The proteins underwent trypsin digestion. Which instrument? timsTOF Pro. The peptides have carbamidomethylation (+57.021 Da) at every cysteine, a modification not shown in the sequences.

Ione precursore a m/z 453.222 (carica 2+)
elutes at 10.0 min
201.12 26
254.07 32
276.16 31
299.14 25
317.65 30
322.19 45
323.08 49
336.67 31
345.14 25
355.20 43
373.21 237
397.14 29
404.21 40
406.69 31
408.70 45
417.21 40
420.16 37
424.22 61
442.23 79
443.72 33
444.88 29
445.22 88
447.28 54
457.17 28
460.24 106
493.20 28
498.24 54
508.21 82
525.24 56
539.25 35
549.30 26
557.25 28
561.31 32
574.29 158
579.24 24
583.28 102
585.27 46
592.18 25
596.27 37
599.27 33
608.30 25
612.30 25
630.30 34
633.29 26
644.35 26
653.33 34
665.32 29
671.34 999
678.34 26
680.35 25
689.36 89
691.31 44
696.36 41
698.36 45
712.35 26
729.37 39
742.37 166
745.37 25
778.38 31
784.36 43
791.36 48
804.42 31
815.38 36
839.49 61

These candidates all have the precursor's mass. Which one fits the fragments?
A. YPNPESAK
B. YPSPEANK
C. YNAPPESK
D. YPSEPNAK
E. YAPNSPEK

Candidate E. The b and y ions that match come to 1 for A, 1 for B, 2 for C, 1 for D and 7 for E.

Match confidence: 0.99
Annotation: 276.16 = y2; 299.14 = internal PNS; 355.20 = y3-18; 373.21 = y3; 442.23 = y4-18; 460.24 = y4; 557.25 = y5-17; 574.29 = y5; 630.30 = b6; 653.33 = y6-18; 671.34 = y6; 742.37 = y7